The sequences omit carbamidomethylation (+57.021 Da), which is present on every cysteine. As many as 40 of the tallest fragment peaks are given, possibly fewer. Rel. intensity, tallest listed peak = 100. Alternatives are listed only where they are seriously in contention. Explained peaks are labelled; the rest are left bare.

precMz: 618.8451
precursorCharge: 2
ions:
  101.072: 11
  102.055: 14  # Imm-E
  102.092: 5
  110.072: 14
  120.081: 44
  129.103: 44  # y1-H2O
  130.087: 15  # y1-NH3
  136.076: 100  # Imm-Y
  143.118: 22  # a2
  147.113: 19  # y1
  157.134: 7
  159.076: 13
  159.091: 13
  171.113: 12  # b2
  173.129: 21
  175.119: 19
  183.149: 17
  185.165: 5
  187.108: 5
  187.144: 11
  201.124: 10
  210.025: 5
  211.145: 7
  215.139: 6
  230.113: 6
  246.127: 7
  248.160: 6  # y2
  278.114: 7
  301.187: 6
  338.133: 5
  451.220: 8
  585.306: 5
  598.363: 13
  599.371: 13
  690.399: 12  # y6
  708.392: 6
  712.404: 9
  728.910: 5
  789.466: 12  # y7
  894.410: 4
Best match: GLYNVTLEVTK (confident)
Calculated mass: 1235.6762 Da
Matched intensity: 46%
Bond coverage: 5 of 10
From protein: RNA-binding protein (Tb11.01.5820, Q382B5)
Position in protein: 16-26
Neutral mass: 1235.676 Da
Order not fixed by the main ion series: G1-L2, Y3-N4, T6-V9

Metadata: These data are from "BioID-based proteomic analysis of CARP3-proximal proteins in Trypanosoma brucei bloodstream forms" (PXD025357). This sample is of Trypanosoma brucei origin. The sample: material: cells; time: bloodstream form. The peptides come from proteins digested with trypsin. The measurements were made on Q Exactive. Fragment m/z values are singly charged equivalents where a charge could be assigned, and as recorded otherwise.